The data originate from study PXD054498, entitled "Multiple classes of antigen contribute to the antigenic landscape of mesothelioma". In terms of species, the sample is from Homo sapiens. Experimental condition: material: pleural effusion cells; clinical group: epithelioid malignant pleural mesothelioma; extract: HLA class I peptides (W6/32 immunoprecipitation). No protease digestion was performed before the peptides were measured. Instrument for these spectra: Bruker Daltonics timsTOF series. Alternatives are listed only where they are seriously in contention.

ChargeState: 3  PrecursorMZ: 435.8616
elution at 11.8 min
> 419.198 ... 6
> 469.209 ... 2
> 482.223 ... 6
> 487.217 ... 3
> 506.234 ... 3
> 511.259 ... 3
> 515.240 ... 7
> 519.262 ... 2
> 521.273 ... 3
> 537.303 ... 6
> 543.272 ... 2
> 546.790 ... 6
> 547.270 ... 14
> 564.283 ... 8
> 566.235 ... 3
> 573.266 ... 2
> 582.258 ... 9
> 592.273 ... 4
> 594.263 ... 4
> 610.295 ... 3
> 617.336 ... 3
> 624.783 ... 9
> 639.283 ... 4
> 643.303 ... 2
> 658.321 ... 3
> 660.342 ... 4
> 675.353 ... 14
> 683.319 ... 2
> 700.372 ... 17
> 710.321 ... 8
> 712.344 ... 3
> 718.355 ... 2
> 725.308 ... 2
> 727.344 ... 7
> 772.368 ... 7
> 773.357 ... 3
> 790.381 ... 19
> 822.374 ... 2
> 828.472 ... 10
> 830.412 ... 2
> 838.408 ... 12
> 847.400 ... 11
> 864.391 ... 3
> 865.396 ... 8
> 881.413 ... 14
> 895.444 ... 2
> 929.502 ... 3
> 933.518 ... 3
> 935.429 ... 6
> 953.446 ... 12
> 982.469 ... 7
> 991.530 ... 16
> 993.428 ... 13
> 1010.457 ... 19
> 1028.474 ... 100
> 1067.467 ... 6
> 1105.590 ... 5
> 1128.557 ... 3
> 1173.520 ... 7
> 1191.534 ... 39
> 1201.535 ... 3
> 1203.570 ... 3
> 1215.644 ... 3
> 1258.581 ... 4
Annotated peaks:
ion	m/z
y4	482.223
y6 +DQ	725.308
y7 +R	881.413
y8 +F	1028.474
y9 +Y	1191.534
y10²⁺ +G	624.783
y5-H2O	592.273
y7-NH3	864.391
y8-H2O	1010.457
y8-NH3²⁺	506.234
y9-H2O	1173.520
b8-NH3	935.429
FRD internal	419.198
DQKD internal	487.217
YFRD internal	582.258
Match: GGYFRDQKDGY (99%)
Formula: C58H80N16O19 | Monoisotopic mass: 1304.5786 Da | Share of listed intensity explained: 44% | Backbone bonds with an ion: 6 of 10 | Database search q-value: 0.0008